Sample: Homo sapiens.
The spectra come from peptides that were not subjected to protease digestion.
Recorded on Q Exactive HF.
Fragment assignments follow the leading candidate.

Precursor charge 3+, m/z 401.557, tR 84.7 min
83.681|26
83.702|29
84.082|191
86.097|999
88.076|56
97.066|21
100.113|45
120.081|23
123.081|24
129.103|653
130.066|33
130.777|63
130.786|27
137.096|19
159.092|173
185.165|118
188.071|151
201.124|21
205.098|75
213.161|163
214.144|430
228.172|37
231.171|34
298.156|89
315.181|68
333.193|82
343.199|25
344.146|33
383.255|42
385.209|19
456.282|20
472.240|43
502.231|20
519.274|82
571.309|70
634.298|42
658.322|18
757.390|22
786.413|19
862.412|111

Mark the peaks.
ion	m/z
y(1) +W	205.10
y(2) +K	333.19
y(3) +W	519.27
y(4) +D	634.30
y(6) +DL	862.41
b(2) +IV	213.16
b(4) +KD	456.28
y(2)-H2O	315.18
a(2)	185.17
int(VK)	228.17
int(VKD)	343.20
int(DLD)	344.15
int(KDLD)	472.24
imm K-NH3	84.08
imm L/I	86.10
imm W	159.09

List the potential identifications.
IVKDLDWKW - high

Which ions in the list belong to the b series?
b2 and b4.